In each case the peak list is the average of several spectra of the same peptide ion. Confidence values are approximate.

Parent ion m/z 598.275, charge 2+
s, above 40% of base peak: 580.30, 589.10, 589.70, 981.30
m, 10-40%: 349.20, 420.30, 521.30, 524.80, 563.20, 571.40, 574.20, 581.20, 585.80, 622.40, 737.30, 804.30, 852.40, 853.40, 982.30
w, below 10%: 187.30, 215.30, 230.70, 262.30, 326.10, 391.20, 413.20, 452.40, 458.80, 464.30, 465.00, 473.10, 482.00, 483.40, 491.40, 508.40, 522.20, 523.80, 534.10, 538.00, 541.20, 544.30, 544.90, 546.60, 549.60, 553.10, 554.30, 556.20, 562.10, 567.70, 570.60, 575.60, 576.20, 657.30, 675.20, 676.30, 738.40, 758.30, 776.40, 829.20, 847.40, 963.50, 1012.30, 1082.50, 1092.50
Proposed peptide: LTEDDTTASSR
Conf.: 0.99
Modifications: none
Calculated monoisotopic mass: 1194.5364 Da
Matched intensity: 54%
Backbone bonds with an ion: 9 of 10
Organism: Schizosaccharomyces pombe
Order not fixed by the main ion series: S10-R11
Peak identities: 262.30 -> y2; 349.20 -> y3; 420.30 -> y4; 521.30 -> y5; 622.40 -> y6; 737.30 -> y7; 852.40 -> y8; 981.30 -> y9; 491.40 -> y9(2+); 1082.50 -> y10; 215.30 -> b2; 574.20 -> b5; 675.20 -> b6; 776.40 -> b7; 847.40 -> b8; 963.50 -> y9-H2O; 326.10 -> b3-H2O; 556.20 -> b5-H2O; 657.30 -> b6-H2O; 758.30 -> b7-H2O; 187.30 -> a2; 589.10 -> parent-H2O(2+); 522.20 -> y5+i; 676.30 -> b6+i; 738.40 -> y7+i; 853.40 -> y8+i; 982.30 -> y9+i

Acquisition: Biological source: Schizosaccharomyces pombe. Spectra were acquired by CID fragmentation. Expect fragment mass errors of up to 0.5 m/z.